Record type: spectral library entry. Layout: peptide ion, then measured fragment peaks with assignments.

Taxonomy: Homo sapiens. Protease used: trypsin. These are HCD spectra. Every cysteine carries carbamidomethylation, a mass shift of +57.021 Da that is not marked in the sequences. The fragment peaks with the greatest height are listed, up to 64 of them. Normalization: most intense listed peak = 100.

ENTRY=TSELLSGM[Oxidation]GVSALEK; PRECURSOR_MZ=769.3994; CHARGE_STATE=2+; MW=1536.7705
m/z | intensity (%) | assignment
:-: | :-: | :-:
127.051 | 8 | 
129.103 | 9 | y1-H2O
130.088 | 10 | y1-NH3
143.083 | 12 | 
147.114 | 14 | y1
161.093 | 13 | a2
171.078 | 53 | b2-H2O
189.089 | 31 | b2
197.131 | 11 | 
199.073 | 11 | internal SE-H2O
199.182 | 13 | internal LL-CO
215.141 | 18 | internal EL-CO
217.084 | 18 | internal SE
225.126 | 7 | internal EL-H2O
227.178 | 8 | internal LL
240.137 | 8 | 
243.136 | 30 | internal EL
258.147 | 21 | y2-H2O
268.094 | 4 | 
276.158 | 15 | y2
282.109 | 7 | 
284.163 | 6 | 
286.107 | 5 | 
300.122 | 92 | b3-H2O
312.158 | 12 | internal SEL-H2O
318.132 | 68 | b3
328.226 | 6 | 
330.169 | 31 | internal SEL
368.186 | 7 | 
369.183 | 5 | 
386.196 | 11 | 
389.242 | 19 | y3
395.194 | 11 | 
403.222 | 12 | a4
413.206 | 33 | b4-H2O
425.244 | 6 | 
431.218 | 39 | b4
443.255 | 5 | y4-NH3
460.280 | 16 | y4
499.278 | 8 | 
508.283 | 9 | 
516.309 | 5 | a5
526.293 | 11 | b5-H2O
544.303 | 6 | b5
547.314 | 52 | y5
588.249 | 6 | 
646.383 | 8 | y6
655.345 | 5 | 
701.337 | 6 | 
703.406 | 40 | y7
786.440 | 7 | y8-CH4SO
843.466 | 37 | y9-CH4SO
850.444 | 12 | y8
851.464 | 6 | 
907.464 | 44 | y9
912.489 | 6 | 
930.498 | 80 | y10-CH4SO
976.487 | 5 | y10-H2O
994.496 | 100 | y10
1043.585 | 34 | y11-CH4SO
1089.575 | 5 | y11-H2O
1107.581 | 42 | y11
1156.688 | 8 | 
1220.664 | 8 | y12
Assignment confidence: near certain

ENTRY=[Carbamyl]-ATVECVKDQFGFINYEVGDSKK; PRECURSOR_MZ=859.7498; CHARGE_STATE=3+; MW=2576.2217
m/z | intensity (%) | assignment
:-: | :-: | :-:
120.081 | 100 | imm F
129.102 | 58 | y1-H2O
130.086 | 9 | y1-NH3
136.076 | 24 | imm Y
147.113 | 8 | y1
170.093 | 9 | 
173.128 | 15 | internal TV-CO
175.119 | 18 | 
198.087 | 33 | b2-H2O
198.123 | 9 | internal SK-H2O
201.123 | 19 | internal TV
216.098 | 45 | b2
216.134 | 20 | internal SK
226.118 | 10 | 
228.134 | 11 | internal IN
229.118 | 9 | internal VE
233.164 | 10 | 
275.208 | 12 | y2
287.172 | 11 | a3
290.080 | 13 | internal EC
297.156 | 43 | b3-H2O
315.167 | 34 | b3
330.167 | 9 | internal TVE
362.240 | 26 | y3
370.172 | 9 | 
389.149 | 15 | internal VEC
407.156 | 9 | internal NYE
444.209 | 16 | b4
513.231 | 12 | 
534.289 | 49 | y5
576.278 | 12 | 
612.299 | 15 | 
633.358 | 44 | y6
723.351 | 20 | 
760.327 | 13 | 
762.400 | 47 | y7
835.373 | 9 | 
837.909 | 10 | 
842.489 | 13 | 
850.905 | 11 | 
907.460 | 8 | y8-H2O
925.462 | 52 | y8
937.968 | 12 | y16^2
946.426 | 11 | b8
960.451 | 9 | 
964.415 | 14 | 
1002.426 | 9 | 
1022.481 | 30 | b17^2
1039.506 | 94 | y9
1050.471 | 19 | 
1067.512 | 17 | y18^2
1074.490 | 20 | b9
1083.490 | 9 | 
1123.031 | 9 | y19-H2O^2
1132.037 | 21 | y19^2
1152.590 | 47 | y10
1163.561 | 14 | 
1164.535 | 11 | 
1278.577 | 13 | b11
1299.660 | 12 | y11
1356.675 | 36 | y12
1503.751 | 15 | y13
1631.799 | 10 | y14
1746.822 | 15 | y15
Assignment confidence: near certain